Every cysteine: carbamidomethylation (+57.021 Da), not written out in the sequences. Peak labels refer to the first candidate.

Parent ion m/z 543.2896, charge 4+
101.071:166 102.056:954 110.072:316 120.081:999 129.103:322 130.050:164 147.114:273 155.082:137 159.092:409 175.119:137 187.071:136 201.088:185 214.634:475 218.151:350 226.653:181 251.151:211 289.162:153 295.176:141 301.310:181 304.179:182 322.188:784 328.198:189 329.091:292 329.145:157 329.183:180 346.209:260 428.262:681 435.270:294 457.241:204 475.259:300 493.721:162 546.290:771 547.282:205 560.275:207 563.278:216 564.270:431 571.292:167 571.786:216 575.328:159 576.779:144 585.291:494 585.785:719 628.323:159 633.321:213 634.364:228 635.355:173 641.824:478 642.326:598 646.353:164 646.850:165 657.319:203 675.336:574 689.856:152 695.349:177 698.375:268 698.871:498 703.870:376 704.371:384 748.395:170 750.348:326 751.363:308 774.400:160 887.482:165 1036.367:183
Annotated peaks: Q immonium at 101.071 | E immonium at 102.056 | H immonium at 110.072 | y1-H2O at 129.103 | y1 at 147.114 | internal GP at 155.082 | internal Q(+0.98)A at 201.088 | y2 at 218.151 | internal IH at 251.151 | b3-H2O at 304.179 | b3 at 322.188 | y3-H2O at 328.198 | internal AEQ at 329.145 | y3-NH3 at 329.183 | y3 at 346.209 | b4 at 435.270 | y4-H2O at 457.241 | y4 at 475.259 | y5 at 546.290 | b5-NH3 at 547.282 | b11-H2O^2 at 576.779 | b11^2 at 585.785 | b12-H2O^2 at 633.321 | b6 at 635.355 | b12^2 at 642.326 | y12^2 at 646.353 | y12^2+i at 646.850 | y6-H2O at 657.319 | y6 at 675.336 | b13-H2O^2 at 689.856 | y13-NH3^2 at 695.349 | b13^2 at 698.871 | y13^2 at 703.870 | y13^2+i at 704.371 | b14^2 at 748.395 | y7 at 774.400 | y8 at 887.482
Likeliest peptide: AIHIQ(+0.98)AEN(+0.98)GPHLLVEAEQAK, weak / AIHIQAEN(+0.98)GPHLLVEAEQAK with an M+1 precursor, weak
Protein's organism: Homo sapiens; Observed mass: 2169.129 Da

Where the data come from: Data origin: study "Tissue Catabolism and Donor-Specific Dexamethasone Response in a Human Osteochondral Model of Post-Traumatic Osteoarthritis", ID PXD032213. The sample was sourced from Homo sapiens. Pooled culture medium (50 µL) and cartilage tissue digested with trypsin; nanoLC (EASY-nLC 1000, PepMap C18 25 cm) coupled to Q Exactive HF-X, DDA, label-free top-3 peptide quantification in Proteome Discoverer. The sample: material: articular cartilage; clinical group: normal (Collins grade 0-1); treatment: no treatment; time: 21 days culture; medium: low-glucose phenol red-free DMEM. Digestion enzyme: trypsin. Spectra were recorded on Q Exactive HF-X using HCD fragmentation.